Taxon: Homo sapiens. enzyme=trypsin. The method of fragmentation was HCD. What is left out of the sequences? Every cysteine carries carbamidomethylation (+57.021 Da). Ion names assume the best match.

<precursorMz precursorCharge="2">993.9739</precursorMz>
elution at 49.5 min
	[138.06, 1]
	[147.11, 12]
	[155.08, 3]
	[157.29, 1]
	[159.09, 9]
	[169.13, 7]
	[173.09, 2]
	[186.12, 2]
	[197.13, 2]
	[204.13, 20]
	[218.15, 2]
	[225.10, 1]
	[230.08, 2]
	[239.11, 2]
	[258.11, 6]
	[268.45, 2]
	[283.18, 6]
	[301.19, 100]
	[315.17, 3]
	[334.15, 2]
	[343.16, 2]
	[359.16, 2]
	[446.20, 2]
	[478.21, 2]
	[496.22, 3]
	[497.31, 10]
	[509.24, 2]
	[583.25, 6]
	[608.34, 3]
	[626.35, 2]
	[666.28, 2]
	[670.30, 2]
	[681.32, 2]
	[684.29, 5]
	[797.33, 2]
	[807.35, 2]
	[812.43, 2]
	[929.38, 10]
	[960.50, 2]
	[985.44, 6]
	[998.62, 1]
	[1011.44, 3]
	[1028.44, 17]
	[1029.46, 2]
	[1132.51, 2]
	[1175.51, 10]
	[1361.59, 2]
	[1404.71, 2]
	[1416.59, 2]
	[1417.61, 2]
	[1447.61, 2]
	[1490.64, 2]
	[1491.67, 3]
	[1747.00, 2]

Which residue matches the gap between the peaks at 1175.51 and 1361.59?
Measured gap 186.08 versus residue mass 186.08: a match to tryptophan (W).

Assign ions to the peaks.
y1 at 147.11, y2 at 204.13, y3 at 301.19, y5 at 497.31, y6 at 626.35, y7 at 812.43, y12 at 1404.71, b2 at 258.11, b3 at 359.16, b4 at 496.22, b5 at 583.25, b6 at 684.29, b8 at 929.38, b9 at 1028.44, b10 at 1175.51, b11 at 1361.59, b12 at 1490.64, y2-H2O at 186.12, y3-H2O at 283.18, y6-H2O at 608.34, b4-H2O at 478.21, b6-H2O at 666.28, b7-H2O at 797.33, int. PG at 155.08, int. PV-CO at 169.13, int. PV at 197.13, int. HS at 225.10, int. TH at 239.11, int. FW at 334.15, int. TMNV at 446.20, imm. W at 159.09

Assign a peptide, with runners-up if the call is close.
(+43.01)-DVTHSTMNVFWEPVPGK
Certainty: confident

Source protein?
Collagen alpha-1(XII) chain (COL12A1, Q99715), residues 1576 to 1592.

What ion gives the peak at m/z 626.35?
The signal at m/z 626.35 is annotated y6: the last 6 residues (EPVPGK), charge 1+.

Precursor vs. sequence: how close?
The calculated m/z equals 993.9726; accordingly, the error equals +1.4 ppm.